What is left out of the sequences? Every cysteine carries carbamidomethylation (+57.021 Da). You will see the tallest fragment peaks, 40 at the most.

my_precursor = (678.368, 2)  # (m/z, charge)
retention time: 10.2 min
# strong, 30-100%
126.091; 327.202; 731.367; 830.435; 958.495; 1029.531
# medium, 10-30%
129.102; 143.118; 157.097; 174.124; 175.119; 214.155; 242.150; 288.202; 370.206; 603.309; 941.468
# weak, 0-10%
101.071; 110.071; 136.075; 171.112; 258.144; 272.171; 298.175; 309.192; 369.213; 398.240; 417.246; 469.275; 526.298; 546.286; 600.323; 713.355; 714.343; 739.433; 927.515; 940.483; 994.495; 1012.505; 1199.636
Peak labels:
ion	m/z
y1 +R	175.119
y2 +L	288.202
y3 +E	417.246
y4 +E	546.286
y5 +G	603.309
y6 +Q	731.367
y7 +V	830.435
y8 +Q	958.495
y9 +A	1029.531
y10 +K(ac)	1199.636
y10^2+	600.323
b2 +GV	157.097
b3 +K(ac)	327.202
b4 +A	398.240
b5 +Q	526.298
y6-H2O	713.355
y6-NH3	714.343
y8-H2O	940.483
y8-NH3	941.468
y9-NH3	1012.505
b3-H2O	309.192
a2	129.102
K(ac)A-CO internal	214.155
K(ac)A internal	242.150
K(ac)AQ internal	370.206
VK(ac)AQ internal	469.275
imm. Q	101.071
imm. K(ac)-NH3	126.091
imm. K(ac)	143.118
First choice: GVK(ac)AQVQGEELR
Est. probability: 0.99
Alternatives: none close
Modifications: acetylation on K3; Elemental formula: C57H98N18O20; Intensity explained: 91%; Cleavages seen: 10 of 11; Protein match: Nucleotide-binding protein SCO4614 (SCO4614, Q9F2U7); Residues: 120-131; Observed mass: 1354.721 Da; Residues whose order the peaks leave open: G1-V2

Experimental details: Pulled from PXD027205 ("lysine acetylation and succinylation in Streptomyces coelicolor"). Sample organism: Streptomyces coelicolor. Experimental condition: strain: M145; material: mycelium cells; medium: TSB with 50 mM glucose; time: log phase, 2 days. Protein digestion was performed with trypsin. Acquired on Q Exactive HF-X with HCD.